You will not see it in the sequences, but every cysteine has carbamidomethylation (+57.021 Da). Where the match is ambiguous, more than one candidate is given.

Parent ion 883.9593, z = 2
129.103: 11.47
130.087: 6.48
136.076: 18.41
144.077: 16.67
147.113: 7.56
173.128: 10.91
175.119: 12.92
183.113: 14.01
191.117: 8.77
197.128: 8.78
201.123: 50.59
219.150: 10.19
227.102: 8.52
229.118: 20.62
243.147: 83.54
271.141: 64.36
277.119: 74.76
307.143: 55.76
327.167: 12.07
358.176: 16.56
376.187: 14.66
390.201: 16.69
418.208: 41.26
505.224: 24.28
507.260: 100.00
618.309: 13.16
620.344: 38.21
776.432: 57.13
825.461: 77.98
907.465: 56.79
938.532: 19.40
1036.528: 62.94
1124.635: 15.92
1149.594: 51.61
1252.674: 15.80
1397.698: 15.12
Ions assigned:
  129.103 y1-H2O
  130.087 y1-NH3
  147.113 y1
  201.123 a2
  229.118 b2
  277.119 int FE
  307.143 y2
  358.176 b3-H2O
  376.187 b3
  390.201 int FEL
  505.224 b4
  507.260 y4
  618.309 b5
  620.344 y5
  776.432 y7
  907.465 y8
  1036.528 y9
  1149.594 y10
Plausible peptides:
  EVFELLEMGVLSLCK - 99%
Modified residues: only the fixed ones
Elemental formula: C79H131N17O24S2
Precursor error: +2.6 ppm
Explained intensity: 60%
Backbone bonds with an ion: 11 of 14
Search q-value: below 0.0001
Protein: Protein CMSS1 (CMSS1, Q9BQ75)
Protein positions: 256-270
Taxon: Homo sapiens
Measured neutral mass: 1765.904 Da

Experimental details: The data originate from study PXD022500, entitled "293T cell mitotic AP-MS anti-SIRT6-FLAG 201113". The sample was sourced from Homo sapiens. Sample conditions: strain: HEK293T; material: cells; treatment: paclitaxel (mitotic arrest); time: mitosis; medium: DMEM with 10% fetal bovine serum; extract: anti-FLAG immunoprecipitation, in-gel digest. Digest: trypsin. How were the spectra acquired? On Q Exactive HF, using HCD.